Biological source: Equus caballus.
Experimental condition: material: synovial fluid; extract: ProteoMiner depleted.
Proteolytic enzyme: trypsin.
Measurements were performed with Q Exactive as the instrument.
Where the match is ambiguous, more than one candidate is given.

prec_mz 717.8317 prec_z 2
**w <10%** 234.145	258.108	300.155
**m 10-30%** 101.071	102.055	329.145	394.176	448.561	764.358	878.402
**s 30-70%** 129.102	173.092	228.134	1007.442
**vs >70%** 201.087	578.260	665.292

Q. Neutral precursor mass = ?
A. Take the m/z, subtract 1.00728, multiply what remains by 2, and you get 1433.649 Da.

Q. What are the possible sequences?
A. AEVQENVSPSC[+57.0215]SK [0.99]

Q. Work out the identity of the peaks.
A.
ion	m/z
y2	234.145
y3	394.176
y5	578.260
y6	665.292
y7	764.358
y8	878.402
y9	1007.442
b2	201.087
b3	300.155
y1-H2O	129.102
a2	173.092
int. VQ	228.134
int. QE	258.108
imm. Q	101.071
imm. E	102.055

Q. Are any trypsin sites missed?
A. Missed cleavages: none.

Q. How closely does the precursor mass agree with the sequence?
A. That is an error of +2.2 ppm, since the calculated m/z is 717.8301.

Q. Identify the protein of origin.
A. Apolipoprotein B (APOB, A0A3Q2HRX3), residues 24 to 36.

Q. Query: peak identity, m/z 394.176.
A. Peak m/z 394.176 -> y3: the last 3 residues (CSK), charge 1+.